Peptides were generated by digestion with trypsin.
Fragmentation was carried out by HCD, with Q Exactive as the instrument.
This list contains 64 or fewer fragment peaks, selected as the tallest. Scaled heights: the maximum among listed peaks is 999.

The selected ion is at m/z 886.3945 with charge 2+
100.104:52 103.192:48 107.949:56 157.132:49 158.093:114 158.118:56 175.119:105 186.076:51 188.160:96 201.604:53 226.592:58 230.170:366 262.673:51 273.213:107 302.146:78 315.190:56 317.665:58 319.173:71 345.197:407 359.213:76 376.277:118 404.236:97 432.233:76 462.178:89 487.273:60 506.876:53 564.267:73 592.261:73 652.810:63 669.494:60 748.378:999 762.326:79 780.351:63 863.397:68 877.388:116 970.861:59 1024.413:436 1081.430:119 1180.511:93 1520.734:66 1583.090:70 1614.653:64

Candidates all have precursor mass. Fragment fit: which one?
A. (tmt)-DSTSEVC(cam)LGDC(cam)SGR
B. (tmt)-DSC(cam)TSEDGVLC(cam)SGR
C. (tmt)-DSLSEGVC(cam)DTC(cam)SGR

B, peptide (tmt)-DSC(cam)TSEDGVLC(cam)SGR.

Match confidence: confident, 99%
Interpreted peaks: 158.09 is y(1)-NH3, 175.12 is y(1), 230.17 is intact tag, 302.15 is y(3)-NH3, 319.17 is y(3), 345.20 is b(1), 404.24 is a(2), 432.23 is b(2), 462.18 is y(4)-NH3, 564.27 is a(3), 592.26 is b(3), 748.38 is y(7), 762.33 is b(5)-H2O, 780.35 is b(5), 863.40 is y(8), 877.39 is prec-H2O²⁺, 1024.41 is b(7), 1081.43 is b(8), 1180.51 is b(9)